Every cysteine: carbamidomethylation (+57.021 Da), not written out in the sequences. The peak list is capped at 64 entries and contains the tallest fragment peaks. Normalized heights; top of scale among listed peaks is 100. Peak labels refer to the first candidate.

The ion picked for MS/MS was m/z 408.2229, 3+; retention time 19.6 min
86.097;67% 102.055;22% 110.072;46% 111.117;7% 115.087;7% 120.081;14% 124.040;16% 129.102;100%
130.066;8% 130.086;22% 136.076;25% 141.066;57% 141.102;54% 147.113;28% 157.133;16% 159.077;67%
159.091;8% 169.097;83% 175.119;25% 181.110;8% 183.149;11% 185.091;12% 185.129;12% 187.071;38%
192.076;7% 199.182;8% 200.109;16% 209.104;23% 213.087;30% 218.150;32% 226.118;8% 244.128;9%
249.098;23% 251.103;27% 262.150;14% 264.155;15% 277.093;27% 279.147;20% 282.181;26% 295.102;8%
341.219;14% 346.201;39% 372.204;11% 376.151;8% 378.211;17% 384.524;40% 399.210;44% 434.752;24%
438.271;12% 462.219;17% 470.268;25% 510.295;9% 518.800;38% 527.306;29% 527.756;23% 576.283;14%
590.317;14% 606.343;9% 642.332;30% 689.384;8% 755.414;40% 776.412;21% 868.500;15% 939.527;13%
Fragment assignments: 175.119 (y1+); 262.150 (y2+); 399.210 (y3+); 200.109 (y3++); 527.306 (y4+); 264.155 (y4++); 642.332 (y5+); 755.414 (y6+); 378.211 (y6++); 868.500 (y7+); 434.752 (y7++); 939.527 (y8+); 470.268 (y8++); 518.800 (y9++); 346.201 (y9+++); 187.071 (b2+); 159.077 (a2+); 282.181 (int. PAI); 510.295 (int. PAILD); 86.097 (imm L/I); 102.055 (imm E); 110.072 (imm H)
Top candidate: GEPAILDKHSR
Probability: 0.99
Runners-up: -
Modified residues: none | Theoretical neutral mass: 1221.6466 Da | Mass error: +0.2 ppm | Intensity explained: 42% | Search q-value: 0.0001 | Observed mass: 1221.647 Da
Likely also present: APDYSVKDEAK, 3+, precursor 408.20. Ions: 147.113 (y1+); 169.097 (b2+); 218.150 (y2+); 462.219 (y4+); 590.317 (y5+); 689.384 (y6+); 776.412 (y7+)

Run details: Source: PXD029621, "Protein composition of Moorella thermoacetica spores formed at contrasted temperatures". Sample source (organism): Moorella thermoacetica ATCC 39073. Sample conditions: strain: ATCC 39073; material: spores; treatment: sporulation at 55 °C; medium: meat liver agar; extract: total spore protein extract. Digested with trypsin. Instrument: Exactive Plus; fragmentation: HCD.